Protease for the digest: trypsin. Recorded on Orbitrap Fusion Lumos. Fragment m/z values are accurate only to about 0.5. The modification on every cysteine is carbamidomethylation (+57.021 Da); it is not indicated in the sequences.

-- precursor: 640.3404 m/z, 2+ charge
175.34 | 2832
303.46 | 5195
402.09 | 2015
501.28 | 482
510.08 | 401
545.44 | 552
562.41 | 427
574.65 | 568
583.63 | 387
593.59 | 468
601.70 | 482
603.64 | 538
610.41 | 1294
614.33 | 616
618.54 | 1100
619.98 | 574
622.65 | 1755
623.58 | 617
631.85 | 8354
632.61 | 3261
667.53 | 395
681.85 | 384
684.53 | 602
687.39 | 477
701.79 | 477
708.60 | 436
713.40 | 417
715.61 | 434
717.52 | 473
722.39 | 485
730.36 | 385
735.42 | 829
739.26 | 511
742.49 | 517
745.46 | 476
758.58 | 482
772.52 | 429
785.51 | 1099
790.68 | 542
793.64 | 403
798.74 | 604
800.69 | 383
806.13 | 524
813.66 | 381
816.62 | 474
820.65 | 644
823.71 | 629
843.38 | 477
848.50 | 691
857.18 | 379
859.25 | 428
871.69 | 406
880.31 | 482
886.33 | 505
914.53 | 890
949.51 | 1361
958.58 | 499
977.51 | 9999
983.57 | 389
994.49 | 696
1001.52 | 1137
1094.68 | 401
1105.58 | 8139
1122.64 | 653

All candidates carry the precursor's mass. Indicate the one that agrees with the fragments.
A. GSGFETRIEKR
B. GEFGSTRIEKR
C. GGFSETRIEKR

Chosen: C (GGFSETRIEKR).

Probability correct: 99%
Peaks accounted for: 175.34 [y1] | 303.46 [y2] | 545.44 [y4] | 402.09 [y6²⁺] | 735.42 [b7] | 848.50 [b8] | 977.51 [b9] | 1105.58 [b10] | 684.53 [y5-NH3] | 785.51 [y6-NH3] | 914.53 [y7-NH3] | 1001.52 [y8-NH3] | 949.51 [a9]